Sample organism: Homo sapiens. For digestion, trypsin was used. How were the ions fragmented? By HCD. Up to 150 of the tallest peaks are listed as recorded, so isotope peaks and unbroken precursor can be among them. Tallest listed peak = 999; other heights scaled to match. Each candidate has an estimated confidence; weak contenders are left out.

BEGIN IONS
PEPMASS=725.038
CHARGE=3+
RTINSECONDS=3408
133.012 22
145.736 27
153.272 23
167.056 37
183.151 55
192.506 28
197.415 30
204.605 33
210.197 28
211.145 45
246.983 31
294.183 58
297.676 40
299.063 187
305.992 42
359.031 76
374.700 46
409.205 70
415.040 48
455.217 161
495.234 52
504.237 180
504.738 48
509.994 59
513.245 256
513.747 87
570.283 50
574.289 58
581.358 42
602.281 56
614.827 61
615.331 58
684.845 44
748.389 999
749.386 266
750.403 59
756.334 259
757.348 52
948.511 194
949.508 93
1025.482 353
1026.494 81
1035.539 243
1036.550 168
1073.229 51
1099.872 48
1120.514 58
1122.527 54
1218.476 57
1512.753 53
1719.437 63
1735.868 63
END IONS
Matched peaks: LP-CO internal at 183.15; LP internal at 211.15; y2 at 294.18; y6++ at 374.70; y3 at 409.21; PLED internal at 455.22; b10-H2O++ at 504.24; b10-H2O++ M+1 at 504.74; b10++ at 513.25; b10++ M+1 at 513.75; y6 at 748.39; y6 M+1 at 749.39; b7 at 756.33; y8 at 948.51; y8 M+1 at 949.51; b10 at 1025.48; b10 M+1 at 1026.49; y9 at 1035.54; y9 M+1 at 1036.55
Matches:
  GTSEHMLPTALSSLPLEDFK, 0.90
Molecular formula: C96H153N23O32S | Calculated monoisotopic mass: 2172.0773 Da | Backbone bonds with an ion: 7 of 19 | Source protein: THAP domain-containing protein 2 (THAP2, Q9H0W7) | Protein positions: 185-204 | Species: Homo sapiens